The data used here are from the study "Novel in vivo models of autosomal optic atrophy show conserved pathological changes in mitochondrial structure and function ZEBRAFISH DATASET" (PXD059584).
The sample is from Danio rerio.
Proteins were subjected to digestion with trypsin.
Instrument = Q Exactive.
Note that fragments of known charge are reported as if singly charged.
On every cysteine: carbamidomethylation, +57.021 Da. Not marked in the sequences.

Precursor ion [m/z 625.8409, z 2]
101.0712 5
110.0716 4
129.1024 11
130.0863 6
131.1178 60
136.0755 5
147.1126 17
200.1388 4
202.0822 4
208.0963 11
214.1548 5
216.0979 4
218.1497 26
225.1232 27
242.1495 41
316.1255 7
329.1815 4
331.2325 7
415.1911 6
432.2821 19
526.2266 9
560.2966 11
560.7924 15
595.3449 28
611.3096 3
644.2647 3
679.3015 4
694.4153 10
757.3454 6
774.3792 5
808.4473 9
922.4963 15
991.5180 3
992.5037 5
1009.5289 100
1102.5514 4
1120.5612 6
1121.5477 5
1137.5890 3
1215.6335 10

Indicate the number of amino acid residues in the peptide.
Number of residues: 11.

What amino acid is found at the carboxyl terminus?
K, lysine.

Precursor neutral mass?
A neutral mass of 1249.667 Da follows from (m/z − 1.00728) × 2.

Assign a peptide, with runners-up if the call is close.
LQSNNVYTIAK (very high)

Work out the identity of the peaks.
101.0712,Imm-Q
129.1024,y1-H2O
130.0863,y1-NH3
136.0755,Imm-Y
147.1126,y1
200.1388,y2-H2O
202.0822,internal-SN
214.1548,a2
216.0979,internal-QS
218.1497,y2
225.1232,b2-NH3
242.1495,b2
316.1255,internal-SNN
329.1815,b3
331.2325,y3
415.1911,internal-SNNV
432.2821,y4
560.2966,y10-H2O 2+
595.3449,y5
694.4153,y6
808.4473,y7
922.4963,y8
991.5180,y9-H2O
992.5037,y9-NH3
1009.5289,y9
1120.5612,y10-NH3
1137.5890,y10

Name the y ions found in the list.
y1, y2, y3, y4, y5, y6, y7, y8, y9 and y10.

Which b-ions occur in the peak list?
b2 and b3.

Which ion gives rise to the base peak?
m/z: 1009.5289 | Ion: y9 | Description: the last 9 residues (SNNVYTIAK), charge 1+

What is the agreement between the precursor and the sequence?
From the calculated m/z, 625.8406, an error of +0.5 ppm follows.